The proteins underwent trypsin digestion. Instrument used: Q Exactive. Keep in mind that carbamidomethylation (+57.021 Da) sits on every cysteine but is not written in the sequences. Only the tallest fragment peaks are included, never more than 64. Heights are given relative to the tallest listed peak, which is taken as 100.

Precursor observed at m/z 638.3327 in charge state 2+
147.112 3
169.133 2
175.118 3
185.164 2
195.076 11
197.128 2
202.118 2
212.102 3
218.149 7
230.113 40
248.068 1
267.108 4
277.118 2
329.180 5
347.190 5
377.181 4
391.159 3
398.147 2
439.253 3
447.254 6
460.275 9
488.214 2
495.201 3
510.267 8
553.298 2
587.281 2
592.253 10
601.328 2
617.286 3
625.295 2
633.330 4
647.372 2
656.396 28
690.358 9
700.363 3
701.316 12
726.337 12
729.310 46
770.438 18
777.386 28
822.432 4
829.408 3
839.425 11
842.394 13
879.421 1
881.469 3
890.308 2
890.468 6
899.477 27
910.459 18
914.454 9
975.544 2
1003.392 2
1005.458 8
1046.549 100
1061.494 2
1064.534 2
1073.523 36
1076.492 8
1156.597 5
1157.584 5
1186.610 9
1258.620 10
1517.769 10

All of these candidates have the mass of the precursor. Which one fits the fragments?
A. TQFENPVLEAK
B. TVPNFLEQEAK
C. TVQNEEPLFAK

(A)
Matched b and y fragment ions: 10 for A, 3 for B and 4 for C.

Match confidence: secure, 99%
Explained peaks:
1046.549  y9
230.113  b2
656.396  y6
899.477  y8
770.438  y7
460.275  y4
218.149  y2
347.190  y3
1156.597  y10-H2O
1157.584  y10-NH3
329.180  y3-H2O
377.181  b3
212.102  b2-H2O
391.159  internal FEN
881.469  y8-H2O
147.112  y1
439.253  internal PVLE
202.118  a2
169.133  internal PV-CO
197.128  internal PV
277.118  internal FE
488.214  b4-H2O